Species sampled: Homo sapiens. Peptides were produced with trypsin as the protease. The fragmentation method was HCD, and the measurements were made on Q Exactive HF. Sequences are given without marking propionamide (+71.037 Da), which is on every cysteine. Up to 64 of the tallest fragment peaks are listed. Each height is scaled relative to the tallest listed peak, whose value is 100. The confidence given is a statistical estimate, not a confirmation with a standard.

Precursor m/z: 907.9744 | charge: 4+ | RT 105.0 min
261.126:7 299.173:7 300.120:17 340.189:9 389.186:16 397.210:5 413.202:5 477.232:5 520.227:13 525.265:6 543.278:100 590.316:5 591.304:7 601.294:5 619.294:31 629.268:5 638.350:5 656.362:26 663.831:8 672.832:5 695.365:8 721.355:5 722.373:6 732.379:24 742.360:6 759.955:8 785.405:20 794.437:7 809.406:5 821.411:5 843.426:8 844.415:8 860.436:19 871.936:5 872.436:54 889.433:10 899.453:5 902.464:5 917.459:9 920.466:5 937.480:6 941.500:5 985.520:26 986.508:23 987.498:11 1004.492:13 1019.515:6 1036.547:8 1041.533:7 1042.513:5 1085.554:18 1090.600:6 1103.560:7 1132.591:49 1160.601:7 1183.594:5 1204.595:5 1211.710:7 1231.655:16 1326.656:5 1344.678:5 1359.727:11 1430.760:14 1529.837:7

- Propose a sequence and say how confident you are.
  M[+15.9949]LQMVLQGSVGTTVNQGPLEVAQVFLSEIPSDPK
Reliability: 98%

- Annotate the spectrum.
  261.126 b2
299.173 internal LQG
300.120 internal PSD
340.189 internal PLE
389.186 b3
397.210 internal GPLE
413.202 internal IPSD
477.232 internal FLSE
520.227 b4
525.265 y5-H2O
543.278 y5
591.304 a5
619.294 b5
638.350 y6-H2O
656.362 y6
732.379 b6
785.405 y7
860.436 b7
872.436 y8
899.453 b8-H2O
917.459 b8
985.520 y9
1004.492 b9
1085.554 b10-H2O
1103.560 b10
1132.591 y10
1231.655 y11
1344.678 b13-H2O
1359.727 y12
1430.760 y13
1529.837 y14

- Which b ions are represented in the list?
  b2, b3, b4, b5, b6, b7, b8, b9 and b10.

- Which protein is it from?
  Dedicator of cytokinesis protein 7 (DOCK7, Q96N67), residues 2020 to 2053.

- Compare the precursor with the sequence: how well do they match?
  theoretical_mz=907.9705; error=+4.3 ppm.

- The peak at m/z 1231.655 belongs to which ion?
  The peak at m/z 1231.655 comes from y11, that is, the last 11 residues (VFLSEIPSDPK), charge 1+.